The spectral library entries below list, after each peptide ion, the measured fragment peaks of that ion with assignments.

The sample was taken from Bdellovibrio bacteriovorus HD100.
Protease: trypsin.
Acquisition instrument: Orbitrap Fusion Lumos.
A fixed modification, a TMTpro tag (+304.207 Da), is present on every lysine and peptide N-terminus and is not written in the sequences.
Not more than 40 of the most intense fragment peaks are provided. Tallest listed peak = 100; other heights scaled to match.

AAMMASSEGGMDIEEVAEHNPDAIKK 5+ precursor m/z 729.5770
226.821 33
286.102 4
355.187 16
361.115 9 internal GGMD
376.249 7 b1
390.706 17
425.216 9
442.314 4 y2(2+)
447.287 24 b2
451.319 22 y1
472.147 4
534.373 17 y4(2+)
577.325 5
578.327 100 b3
640.413 48 y6(2+)
653.708 5 y12(3+)
665.854 9
666.106 10
696.723 8 y13(3+)
697.437 24 y7(2+)
709.367 58 b4
734.414 8 y14(3+)
765.963 18 y8(2+)
772.758 10 y15(3+)
780.404 25 b5
830.485 9 y9(2+)
835.443 8 y17(3+)
849.426 8 b6-H2O
854.453 19 y18(3+)
866.003 22 y10(2+)
867.431 10 b6
915.536 9 y11(2+)
920.492 4
926.478 5 y20(3+)
936.455 7 b7-H2O
955.823 4
980.057 7 y12(2+)
1044.577 12 y13(2+)
1279.811 9 y6
2981.716 6
Conf.: 0.99

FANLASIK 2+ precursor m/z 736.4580
226.811 13
226.827 37
230.170 27
233.181 11
294.693 10
305.214 32 tag ion
323.223 21
388.287 22
418.298 15
424.288 11 a1
451.320 100 y1
452.282 23 b1
522.357 20
523.319 10 b2
525.825 24
564.403 11 y2
588.378 30
618.343 16
631.376 15
637.361 22 b3
651.436 21 y3
687.916 23
721.436 22
722.466 15 y4
723.472 19
728.446 21
750.445 22 b4
756.955 29
813.497 9
817.463 17
821.483 18 b5
822.488 21
908.514 11 b6
909.519 18
1004.592 12
1021.637 12
1311.783 29
1313.787 28
1315.795 30
1316.803 33
Conf.: 0.99